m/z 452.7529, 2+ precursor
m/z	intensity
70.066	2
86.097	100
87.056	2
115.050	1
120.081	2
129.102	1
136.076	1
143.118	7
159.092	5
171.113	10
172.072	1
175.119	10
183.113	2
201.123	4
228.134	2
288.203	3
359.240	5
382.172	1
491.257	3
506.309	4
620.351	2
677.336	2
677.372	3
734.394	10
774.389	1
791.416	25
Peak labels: y_1 +R 175.119 | y_2 +I 288.203 | y_3 +A 359.240 | y_4 +F 506.309 | y_5 +N 620.351 | y_6 +G 677.372 | y_7 +G 734.394 | y_8 +G 791.416 | b_2 +LG 171.113 | b_3 +G 228.134 | y_8-NH3 774.389 | b_5-NH3 382.172 | a_2 143.118 | GG internal 115.050 | GN internal 172.072 | imm. L/I 86.097 | imm. N 87.056 | imm. F 120.081
Potential peptides:
1) LGGGNFAIR 99%
PTMs: none
Calculated monoisotopic mass: 903.4926 Da
Precursor mass error: -1.5 ppm
Share of listed intensity explained: 90%
Bond coverage: 8 of 8
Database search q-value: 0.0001
Observed mass: 903.491 Da
Residues whose order the peaks leave open: none

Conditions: Cleaved with trypsin. Mass spectrometer: Q Exactive.